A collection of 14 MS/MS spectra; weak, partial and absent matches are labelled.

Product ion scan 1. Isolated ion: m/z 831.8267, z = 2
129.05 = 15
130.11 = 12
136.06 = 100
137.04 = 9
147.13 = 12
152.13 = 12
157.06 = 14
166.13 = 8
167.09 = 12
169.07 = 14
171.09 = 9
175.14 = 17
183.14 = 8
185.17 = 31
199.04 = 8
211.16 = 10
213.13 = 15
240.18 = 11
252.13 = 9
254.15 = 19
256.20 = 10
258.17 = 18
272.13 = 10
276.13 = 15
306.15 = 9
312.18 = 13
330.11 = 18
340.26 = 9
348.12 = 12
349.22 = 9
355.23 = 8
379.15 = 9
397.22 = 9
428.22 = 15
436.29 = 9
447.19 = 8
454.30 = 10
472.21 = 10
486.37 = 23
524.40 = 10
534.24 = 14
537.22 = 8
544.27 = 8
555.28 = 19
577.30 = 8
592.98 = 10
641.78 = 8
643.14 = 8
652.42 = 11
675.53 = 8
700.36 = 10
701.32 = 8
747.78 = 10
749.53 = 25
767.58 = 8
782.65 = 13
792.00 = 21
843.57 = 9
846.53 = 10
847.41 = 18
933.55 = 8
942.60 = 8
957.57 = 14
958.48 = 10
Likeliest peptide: SPSLS[Phospho]PS[Phospho]PPS[Phospho]PIEK (prob. 40%); else SPS[Phospho]LS[Phospho]PSPPS[Phospho]PIEK (prob. 25%); else S[Phospho]PSLS[Phospho]PSPPS[Phospho]PIEK (prob. 25%)
Peak labels, assuming the first:
y1	147.13
a2	157.06
b2-H2O	167.09
b2	185.17
b3-H2O	254.15
y2-H2O	258.17
b3	272.13
y2	276.13
b5-H3PO4	454.30
y4	486.37
b5-H2O	534.24
y5-H3PO4	555.28
y6-H3PO4	652.42
y7-H3PO4	749.53
y7	847.41

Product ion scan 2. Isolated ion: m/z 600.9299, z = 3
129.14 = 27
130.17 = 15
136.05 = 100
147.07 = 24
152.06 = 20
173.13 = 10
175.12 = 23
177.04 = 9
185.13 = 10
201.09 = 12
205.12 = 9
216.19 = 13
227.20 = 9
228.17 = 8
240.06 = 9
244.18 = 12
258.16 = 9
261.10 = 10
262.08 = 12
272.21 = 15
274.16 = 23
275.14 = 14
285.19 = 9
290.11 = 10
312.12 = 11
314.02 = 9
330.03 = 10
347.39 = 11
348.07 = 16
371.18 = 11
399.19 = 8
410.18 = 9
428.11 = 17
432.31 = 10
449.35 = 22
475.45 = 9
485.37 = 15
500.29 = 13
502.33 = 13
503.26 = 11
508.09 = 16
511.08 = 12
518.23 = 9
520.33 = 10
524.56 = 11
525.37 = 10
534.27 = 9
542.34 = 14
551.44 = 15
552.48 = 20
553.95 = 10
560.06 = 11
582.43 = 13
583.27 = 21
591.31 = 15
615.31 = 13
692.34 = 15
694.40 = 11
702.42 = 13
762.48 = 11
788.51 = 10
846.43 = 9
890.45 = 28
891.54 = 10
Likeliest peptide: no confident match

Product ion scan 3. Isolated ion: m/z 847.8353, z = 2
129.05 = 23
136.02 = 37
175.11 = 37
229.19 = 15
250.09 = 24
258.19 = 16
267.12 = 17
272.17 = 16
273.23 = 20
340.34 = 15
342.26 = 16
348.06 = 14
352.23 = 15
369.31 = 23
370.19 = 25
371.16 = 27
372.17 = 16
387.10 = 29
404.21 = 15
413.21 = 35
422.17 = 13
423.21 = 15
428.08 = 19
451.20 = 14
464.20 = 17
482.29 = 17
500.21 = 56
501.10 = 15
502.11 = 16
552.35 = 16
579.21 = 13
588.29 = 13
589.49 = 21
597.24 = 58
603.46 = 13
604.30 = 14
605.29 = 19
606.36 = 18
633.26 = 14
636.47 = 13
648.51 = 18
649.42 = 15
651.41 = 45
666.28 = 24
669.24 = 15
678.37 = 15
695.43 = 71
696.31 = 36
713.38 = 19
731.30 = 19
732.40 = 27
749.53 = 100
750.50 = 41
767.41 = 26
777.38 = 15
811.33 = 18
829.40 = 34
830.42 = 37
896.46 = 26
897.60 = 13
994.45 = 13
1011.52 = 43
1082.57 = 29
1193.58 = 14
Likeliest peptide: TGNNQADTES[Phospho]PSHEK (prob. 98%)
Peak labels:
y1-H2O	129.05
y2-H2O	258.19
b3	273.23
b4-NH3	370.19
b4	387.10
y3	413.21
y4-H2O	482.29
y4	500.21
y4 M+1	501.10
y5-H2O	579.21
y5	597.24
y6-H3PO4	666.28
y8-H3PO4	896.46
y8-H3PO4 M+1	897.60
y8	994.45
y9-H3PO4	1011.52
y10-H3PO4	1082.57

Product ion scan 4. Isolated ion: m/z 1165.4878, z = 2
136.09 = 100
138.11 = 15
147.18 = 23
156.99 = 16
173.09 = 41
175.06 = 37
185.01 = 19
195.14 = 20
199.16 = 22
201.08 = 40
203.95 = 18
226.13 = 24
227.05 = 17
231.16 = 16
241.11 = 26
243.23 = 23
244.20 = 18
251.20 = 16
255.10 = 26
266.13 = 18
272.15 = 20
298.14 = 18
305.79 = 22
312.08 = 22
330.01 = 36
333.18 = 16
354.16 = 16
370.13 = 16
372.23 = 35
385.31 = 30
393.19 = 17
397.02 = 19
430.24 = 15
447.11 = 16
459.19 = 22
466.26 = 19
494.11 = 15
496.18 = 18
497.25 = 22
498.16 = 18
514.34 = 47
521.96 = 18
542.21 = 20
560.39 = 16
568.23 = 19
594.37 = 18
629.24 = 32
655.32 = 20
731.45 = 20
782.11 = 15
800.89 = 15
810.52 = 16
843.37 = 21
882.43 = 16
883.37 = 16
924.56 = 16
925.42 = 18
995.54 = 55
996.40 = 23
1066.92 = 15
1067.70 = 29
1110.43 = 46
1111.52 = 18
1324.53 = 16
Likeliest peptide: no reliable match

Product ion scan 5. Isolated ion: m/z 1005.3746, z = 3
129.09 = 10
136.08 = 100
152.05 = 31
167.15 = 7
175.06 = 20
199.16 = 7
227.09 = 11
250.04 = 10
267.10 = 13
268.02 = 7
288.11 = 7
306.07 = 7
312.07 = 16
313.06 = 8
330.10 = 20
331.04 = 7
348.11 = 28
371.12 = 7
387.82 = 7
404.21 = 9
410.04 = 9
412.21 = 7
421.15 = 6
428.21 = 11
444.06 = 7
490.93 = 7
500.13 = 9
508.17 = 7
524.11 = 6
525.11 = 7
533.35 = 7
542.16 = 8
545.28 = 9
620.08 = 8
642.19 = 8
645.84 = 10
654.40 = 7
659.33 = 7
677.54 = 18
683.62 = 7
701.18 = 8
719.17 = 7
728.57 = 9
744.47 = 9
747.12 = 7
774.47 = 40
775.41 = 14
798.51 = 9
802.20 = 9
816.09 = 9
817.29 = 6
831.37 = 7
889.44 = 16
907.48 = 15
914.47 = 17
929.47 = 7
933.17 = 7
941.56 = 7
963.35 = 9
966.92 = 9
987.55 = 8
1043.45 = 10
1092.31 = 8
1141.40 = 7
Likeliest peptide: HEYDDSSEEQSAEDSYEAS[Phospho]PGSETQR as its M+1 isotope (prob. 98%)
Peak labels:
immonium Y	136.08
y2²⁺	152.05
y1	175.06
b2	267.10
y7²⁺	387.82
y3	404.21
b3-H2O	412.21
y4	533.35
b4	545.28
b5-H2O	642.19
b11²⁺	654.40
y6-H2O	659.33
y6	677.54
y7	774.47
y7 M+1	775.41
y9-H3PO4	914.47
y8	941.56
b8	963.35
y10-H3PO4	1043.45
b9	1092.31
y10	1141.40

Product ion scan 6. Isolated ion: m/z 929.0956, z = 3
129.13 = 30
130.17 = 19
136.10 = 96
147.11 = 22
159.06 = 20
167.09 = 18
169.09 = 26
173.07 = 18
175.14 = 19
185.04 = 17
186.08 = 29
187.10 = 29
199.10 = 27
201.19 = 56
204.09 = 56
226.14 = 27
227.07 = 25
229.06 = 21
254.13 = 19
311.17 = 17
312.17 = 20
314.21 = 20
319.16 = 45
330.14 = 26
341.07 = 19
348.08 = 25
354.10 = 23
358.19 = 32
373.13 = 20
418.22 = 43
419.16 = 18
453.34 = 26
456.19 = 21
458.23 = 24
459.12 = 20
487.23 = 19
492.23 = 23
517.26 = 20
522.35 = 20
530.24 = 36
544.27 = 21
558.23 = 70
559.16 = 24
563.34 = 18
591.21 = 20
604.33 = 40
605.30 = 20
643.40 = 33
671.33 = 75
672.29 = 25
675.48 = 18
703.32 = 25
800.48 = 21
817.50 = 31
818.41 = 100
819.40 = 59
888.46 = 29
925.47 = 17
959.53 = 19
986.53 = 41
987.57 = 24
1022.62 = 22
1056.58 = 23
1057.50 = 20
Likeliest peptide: DASFHIFPATSTAESS[Phospho]PAANVSVVDGK (prob. 50%); else DASFHIFPAT[Phospho]STAESSPAANVSVVDGK (prob. 15%); else DASFHIFPATS[Phospho]TAESSPAANVSVVDGK (prob. 15%); else DASFHIFPATSTAES[Phospho]SPAANVSVVDGK (prob. 10%)
Peak labels, assuming the first:
y1-H2O	129.13
y1	147.11
a2	159.06
b2-H2O	169.09
y2-H2O	186.08
b2	187.10
y2	204.09
y3	319.16
y4	418.22
b8²⁺	458.23
y5	517.26
a5	530.24
b10²⁺	544.27
b5	558.23
b5 M+1	559.16
y12-H3PO4²⁺	563.34
y6	604.33
y6 M+1	605.30
b6	671.33
b6 M+1	672.29
y7	703.32
y8	817.50
b7	818.41
b7 M+1	819.40
y9	888.46
y10	959.53
b9	986.53
b9 M+1	987.57
y11	1056.58
y11 M+1	1057.50

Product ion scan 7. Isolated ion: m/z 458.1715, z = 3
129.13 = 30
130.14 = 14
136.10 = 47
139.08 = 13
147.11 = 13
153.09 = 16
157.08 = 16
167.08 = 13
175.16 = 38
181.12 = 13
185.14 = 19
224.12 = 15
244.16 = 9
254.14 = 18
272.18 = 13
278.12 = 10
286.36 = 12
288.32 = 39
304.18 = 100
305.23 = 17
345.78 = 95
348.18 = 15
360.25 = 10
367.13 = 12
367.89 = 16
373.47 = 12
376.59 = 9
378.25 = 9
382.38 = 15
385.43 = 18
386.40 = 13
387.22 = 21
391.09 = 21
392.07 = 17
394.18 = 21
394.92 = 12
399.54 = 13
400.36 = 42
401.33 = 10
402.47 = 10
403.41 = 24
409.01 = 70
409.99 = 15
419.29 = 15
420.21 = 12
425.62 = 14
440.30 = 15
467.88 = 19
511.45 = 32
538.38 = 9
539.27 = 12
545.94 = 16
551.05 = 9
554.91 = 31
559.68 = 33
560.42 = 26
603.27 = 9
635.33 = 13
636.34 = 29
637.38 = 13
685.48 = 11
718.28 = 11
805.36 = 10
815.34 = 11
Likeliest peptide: S[Phospho]PSSEDDRDER (prob. 95%)
Peak labels:
y1-H2O	157.08
b2-H3PO4	167.08
y1	175.16
b3-H3PO4	254.14
y4²⁺	288.32
y2	304.18
y5²⁺	345.78
b7²⁺	399.54
y6²⁺	403.41
y3	419.29
precursor-H3PO4³⁺	425.62
y7²⁺	467.88
y8²⁺	511.45
y9²⁺	554.91
y10²⁺	603.27
y6	805.36

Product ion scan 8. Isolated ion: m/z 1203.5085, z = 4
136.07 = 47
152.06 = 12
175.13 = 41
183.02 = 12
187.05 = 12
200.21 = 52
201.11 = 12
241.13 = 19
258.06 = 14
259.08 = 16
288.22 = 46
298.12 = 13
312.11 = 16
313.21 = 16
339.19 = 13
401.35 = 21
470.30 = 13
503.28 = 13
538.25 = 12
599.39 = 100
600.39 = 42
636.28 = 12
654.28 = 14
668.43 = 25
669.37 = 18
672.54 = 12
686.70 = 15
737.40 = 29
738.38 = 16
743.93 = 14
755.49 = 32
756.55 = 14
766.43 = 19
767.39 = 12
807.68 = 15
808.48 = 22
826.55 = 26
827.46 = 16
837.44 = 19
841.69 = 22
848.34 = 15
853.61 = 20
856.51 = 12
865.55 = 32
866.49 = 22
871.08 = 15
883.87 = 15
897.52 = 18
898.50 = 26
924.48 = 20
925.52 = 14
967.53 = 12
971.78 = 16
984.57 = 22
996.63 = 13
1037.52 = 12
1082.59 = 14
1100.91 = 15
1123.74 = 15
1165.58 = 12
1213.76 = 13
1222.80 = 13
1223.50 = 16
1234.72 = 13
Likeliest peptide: no confident match

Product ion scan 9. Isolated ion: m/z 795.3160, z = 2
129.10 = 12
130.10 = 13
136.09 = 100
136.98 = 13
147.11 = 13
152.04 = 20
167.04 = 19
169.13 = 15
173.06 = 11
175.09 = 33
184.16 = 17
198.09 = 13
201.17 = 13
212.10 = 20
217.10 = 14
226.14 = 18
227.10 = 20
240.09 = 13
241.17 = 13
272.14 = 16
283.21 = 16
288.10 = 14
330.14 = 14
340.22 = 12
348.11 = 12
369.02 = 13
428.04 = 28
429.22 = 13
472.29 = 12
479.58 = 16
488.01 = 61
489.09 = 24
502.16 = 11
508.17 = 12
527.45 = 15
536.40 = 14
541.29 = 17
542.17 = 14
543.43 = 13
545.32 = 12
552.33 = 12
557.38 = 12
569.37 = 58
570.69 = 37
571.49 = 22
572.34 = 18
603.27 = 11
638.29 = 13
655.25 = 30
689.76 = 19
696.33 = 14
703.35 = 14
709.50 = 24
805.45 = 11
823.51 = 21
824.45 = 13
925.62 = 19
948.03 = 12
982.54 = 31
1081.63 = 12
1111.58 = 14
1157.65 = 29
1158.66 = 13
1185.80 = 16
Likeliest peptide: AS[Phospho]AAEGSEAS[Phospho]PPSLR (prob. 98%)
Peak labels:
y1	175.09
b3-H3PO4	212.10
b4-H3PO4	283.21
y2	288.10
y4	472.29
y5-NH3	552.33
y5	569.37
y6-H3PO4	638.29
y7-H3PO4	709.50
y9-H3PO4	925.62
y10-H3PO4	982.54
y11-H3PO4	1111.58

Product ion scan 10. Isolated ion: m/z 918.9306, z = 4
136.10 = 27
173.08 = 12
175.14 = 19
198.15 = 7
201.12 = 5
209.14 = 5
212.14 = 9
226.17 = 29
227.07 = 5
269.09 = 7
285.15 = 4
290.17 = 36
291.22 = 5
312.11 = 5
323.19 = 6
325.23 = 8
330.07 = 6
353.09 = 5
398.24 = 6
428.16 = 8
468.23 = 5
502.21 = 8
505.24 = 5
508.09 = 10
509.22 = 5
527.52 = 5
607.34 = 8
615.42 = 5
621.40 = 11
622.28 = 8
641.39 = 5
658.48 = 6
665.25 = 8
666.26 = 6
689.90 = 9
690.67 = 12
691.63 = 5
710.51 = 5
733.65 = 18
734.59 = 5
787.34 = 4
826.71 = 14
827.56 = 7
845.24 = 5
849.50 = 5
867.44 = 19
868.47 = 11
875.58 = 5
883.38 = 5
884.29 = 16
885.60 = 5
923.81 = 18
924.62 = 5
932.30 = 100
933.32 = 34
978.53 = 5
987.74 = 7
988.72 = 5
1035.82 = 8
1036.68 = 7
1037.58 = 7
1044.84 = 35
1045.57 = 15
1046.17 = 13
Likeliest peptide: unassigned

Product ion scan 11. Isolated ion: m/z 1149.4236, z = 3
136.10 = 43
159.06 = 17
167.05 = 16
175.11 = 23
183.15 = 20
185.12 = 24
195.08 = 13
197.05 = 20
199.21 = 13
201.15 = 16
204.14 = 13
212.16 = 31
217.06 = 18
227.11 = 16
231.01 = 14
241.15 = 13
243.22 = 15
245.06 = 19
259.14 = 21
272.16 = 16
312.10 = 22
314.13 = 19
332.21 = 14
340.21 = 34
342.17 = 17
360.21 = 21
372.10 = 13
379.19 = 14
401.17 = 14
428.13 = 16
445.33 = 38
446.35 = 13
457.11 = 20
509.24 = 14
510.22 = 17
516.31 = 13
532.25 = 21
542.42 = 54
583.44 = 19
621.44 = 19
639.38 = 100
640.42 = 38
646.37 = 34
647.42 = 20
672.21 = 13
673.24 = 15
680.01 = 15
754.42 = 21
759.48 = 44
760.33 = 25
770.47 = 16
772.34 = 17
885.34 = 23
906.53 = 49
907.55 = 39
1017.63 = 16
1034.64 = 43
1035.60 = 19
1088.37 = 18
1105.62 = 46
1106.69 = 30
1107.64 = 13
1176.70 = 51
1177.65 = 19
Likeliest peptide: EDDEDS[Phospho]DDDGSDEEIDES[Phospho]LAAQFLNSGNVR (prob. 45%); else EDDEDSDDDGS[Phospho]DEEIDES[Phospho]LAAQFLNSGNVR (prob. 30%); else EDDEDS[Phospho]DDDGS[Phospho]DEEIDESLAAQFLNSGNVR (prob. 20%)
Peak labels, assuming the first:
y1	175.11
a2	217.06
b2-H2O	227.11
b2	245.06
a3	332.21
b3-H2O	342.17
b3	360.21
y4	445.33
y4 M+1	446.35
y5	532.25
y6	646.37
b6-H3PO4	673.24
y7	759.48
y7 M+1	760.33
y8	906.53
y9	1034.64
y9 M+1	1035.60
y10	1105.62
y10 M+1	1106.69
y11	1176.70
y11 M+1	1177.65

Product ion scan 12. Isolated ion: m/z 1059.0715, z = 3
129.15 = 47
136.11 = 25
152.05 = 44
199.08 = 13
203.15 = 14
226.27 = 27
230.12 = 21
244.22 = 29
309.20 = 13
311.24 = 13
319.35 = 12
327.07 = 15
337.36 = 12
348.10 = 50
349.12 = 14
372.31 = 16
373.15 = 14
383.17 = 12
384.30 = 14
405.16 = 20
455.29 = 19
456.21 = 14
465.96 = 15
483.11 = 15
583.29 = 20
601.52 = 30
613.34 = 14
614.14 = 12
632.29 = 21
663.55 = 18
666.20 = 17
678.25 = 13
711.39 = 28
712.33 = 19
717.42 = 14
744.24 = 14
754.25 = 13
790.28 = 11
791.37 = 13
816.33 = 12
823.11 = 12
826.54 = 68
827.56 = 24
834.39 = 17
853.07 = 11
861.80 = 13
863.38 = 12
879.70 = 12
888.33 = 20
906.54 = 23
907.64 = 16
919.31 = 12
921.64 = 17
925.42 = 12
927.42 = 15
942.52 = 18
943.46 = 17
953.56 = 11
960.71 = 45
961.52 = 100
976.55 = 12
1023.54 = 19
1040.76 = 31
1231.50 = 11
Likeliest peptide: none found

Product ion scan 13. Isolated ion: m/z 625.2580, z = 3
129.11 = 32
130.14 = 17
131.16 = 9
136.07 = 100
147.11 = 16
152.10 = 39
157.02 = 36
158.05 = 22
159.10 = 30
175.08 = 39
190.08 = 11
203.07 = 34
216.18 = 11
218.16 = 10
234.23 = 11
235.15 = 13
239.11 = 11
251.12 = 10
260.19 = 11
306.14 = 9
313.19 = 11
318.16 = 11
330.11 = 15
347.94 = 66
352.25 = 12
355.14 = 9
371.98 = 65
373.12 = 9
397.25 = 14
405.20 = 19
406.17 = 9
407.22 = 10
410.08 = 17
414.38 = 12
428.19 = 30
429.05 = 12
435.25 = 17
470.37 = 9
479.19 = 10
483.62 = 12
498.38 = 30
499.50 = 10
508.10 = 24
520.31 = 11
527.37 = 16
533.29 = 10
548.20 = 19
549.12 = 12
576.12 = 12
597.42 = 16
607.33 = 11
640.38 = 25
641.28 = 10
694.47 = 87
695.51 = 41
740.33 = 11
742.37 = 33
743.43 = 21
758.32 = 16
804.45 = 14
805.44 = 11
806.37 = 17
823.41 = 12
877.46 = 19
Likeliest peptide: SDDSKSS[Phospho]S[Phospho]PEPVTHLK (prob. 40%); else SDDSKS[Phospho]SS[Phospho]PEPVTHLK (prob. 30%); else SDDSKS[Phospho]S[Phospho]SPEPVTHLK (prob. 10%); else SDDS[Phospho]KSSS[Phospho]PEPVTHLK (prob. 10%)
Peak labels, assuming the first:
y1-H2O	129.11
y1	147.11
a2	175.08
b2	203.07
y2	260.19
b3	318.16
y6²⁺	347.94
y3	397.25
b4	405.20
y4	498.38
y4 M+1	499.50
b5	533.29
y5	597.42
y6	694.47
y6 M+1	695.51
y7	823.41

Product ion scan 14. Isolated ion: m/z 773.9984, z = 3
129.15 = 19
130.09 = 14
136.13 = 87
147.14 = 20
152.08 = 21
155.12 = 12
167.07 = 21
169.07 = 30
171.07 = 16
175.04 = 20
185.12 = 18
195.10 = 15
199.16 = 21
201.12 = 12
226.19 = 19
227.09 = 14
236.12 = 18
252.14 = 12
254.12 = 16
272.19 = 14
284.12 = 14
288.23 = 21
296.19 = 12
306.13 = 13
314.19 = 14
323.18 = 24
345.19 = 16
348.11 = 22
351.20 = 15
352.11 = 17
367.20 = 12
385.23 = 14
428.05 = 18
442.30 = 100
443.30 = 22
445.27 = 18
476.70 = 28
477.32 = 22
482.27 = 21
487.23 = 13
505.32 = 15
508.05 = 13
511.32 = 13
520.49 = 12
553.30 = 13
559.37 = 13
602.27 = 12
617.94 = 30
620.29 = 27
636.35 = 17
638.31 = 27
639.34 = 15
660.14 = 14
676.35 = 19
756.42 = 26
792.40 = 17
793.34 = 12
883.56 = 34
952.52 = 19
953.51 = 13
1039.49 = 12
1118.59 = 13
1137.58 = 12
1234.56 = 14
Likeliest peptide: SSPPAT[Phospho]DPGPVPSS[Phospho]PSQEPPTK (prob. 70%); else SS[Phospho]PPATDPGPVPSS[Phospho]PSQEPPTK (prob. 15%); else SSPPAT[Phospho]DPGPVPSSPS[Phospho]QEPPTK (prob. 10%)
Peak labels, assuming the first:
y1-H2O	129.15
y1	147.14
b2	175.04
b3-H2O	254.12
b3	272.19
y3	345.19
b4-H2O	351.20
y4	442.30
y4 M+1	443.30
y5-H2O	553.30
y11²⁺	617.94
b7-H3PO4	638.31
b9-H3PO4	792.40
y8	883.56
y9-H3PO4	952.52
y9-H3PO4 M+1	953.51
y10-H3PO4	1039.49
y10	1137.58
y11	1234.56

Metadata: The sample was sourced from Mus musculus. What were the spectra measured on? Orbitrap Fusion Lumos. Fragments were measured at unit resolution, so match them within 0.5 m/z.